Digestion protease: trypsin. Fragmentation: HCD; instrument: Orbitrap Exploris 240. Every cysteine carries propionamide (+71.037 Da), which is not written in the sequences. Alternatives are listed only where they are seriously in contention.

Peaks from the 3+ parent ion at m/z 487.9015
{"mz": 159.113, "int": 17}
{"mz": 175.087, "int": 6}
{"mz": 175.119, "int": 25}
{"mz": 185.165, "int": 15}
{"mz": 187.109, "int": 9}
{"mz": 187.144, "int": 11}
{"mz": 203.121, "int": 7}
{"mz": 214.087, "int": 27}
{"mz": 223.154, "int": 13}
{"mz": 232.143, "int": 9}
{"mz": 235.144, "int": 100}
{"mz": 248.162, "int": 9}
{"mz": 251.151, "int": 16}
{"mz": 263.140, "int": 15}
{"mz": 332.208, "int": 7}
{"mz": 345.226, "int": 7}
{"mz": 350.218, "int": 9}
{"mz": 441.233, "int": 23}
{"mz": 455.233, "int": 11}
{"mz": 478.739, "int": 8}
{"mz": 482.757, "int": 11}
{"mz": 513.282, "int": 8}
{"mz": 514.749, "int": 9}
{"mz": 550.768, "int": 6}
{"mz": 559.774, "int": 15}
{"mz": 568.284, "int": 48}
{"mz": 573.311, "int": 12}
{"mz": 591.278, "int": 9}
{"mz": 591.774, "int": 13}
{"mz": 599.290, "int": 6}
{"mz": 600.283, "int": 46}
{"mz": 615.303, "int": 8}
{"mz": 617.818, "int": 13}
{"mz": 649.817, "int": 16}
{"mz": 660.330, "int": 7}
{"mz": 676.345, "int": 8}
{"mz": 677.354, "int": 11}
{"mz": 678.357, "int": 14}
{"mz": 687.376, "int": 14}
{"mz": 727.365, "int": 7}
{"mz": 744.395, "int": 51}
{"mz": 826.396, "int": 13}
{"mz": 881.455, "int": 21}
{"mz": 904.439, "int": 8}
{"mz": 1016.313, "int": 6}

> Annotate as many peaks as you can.
ion	m/z
y1+	175.119
y2+	232.143
a2+	235.144
b2+	263.140
y3+	345.226
y8++	441.233
y9++	514.749
y11-CH4SO++	568.284
y11-H2O++	591.278
y11-NH3++	591.774
y11++	600.283
y12-CH4SO++	617.818
y12++	649.817
y6+	687.376
y7-NH3+	727.365
y7+	744.395
y8+	881.455

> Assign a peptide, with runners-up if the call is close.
{"YVGNM(ox)HGNEVLGR": 0.99}

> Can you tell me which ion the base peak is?
Assignment for m/z 235.144: a2+, i.e. the first 2 residues (YV), charge 1+, minus CO.

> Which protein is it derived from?
Carboxypeptidase N catalytic chain (Cpn1, Q9JJN5), residues 81 to 93.